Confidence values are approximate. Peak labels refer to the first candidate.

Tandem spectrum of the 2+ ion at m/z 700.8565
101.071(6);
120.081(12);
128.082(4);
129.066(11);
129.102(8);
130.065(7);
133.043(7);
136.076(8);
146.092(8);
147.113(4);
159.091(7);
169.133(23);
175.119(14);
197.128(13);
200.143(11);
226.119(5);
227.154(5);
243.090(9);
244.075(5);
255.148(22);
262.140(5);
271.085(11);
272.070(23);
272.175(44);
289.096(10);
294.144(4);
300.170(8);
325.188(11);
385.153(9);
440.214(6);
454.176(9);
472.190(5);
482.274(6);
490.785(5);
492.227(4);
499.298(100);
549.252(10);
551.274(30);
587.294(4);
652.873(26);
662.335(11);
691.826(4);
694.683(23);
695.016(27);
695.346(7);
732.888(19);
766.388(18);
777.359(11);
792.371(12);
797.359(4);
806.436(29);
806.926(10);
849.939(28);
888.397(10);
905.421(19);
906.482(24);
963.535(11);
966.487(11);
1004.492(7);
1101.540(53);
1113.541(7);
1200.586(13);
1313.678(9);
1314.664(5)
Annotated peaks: 147.113 y1, 262.140 y2, 492.227 y4, 549.252 y5, 662.335 y6, 777.359 y7, 905.421 y8, 1004.492 y9, 1101.540 y10, 551.274 y10 2+, 300.170 b2, 129.102 y1-H2O, 888.397 y8-NH3, 272.175 a2, 325.188 PVQ internal, 440.214 PVQD internal, 101.071 Imm-Q, 159.091 Imm-W
Peptide call: WLPVQDLGTEDK (prob. 99%)
PTMs: none; Elemental formula: C63H97N15O21; Precursor error: +0.1 ppm; Intensity explained: 28%; Bond coverage: 9 of 11; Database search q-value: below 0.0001; Protein match: Signal peptidase complex subunit 1 (Spcs1, Q9D958); Protein positions: 136-147; Precursor neutral mass: 1399.698 Da

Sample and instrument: This one is from Mus musculus. Sample details: genotype: wild type; material: spleen; extract: integral membrane fraction (carbonate-extracted); time: adult. Cleaved with trypsin.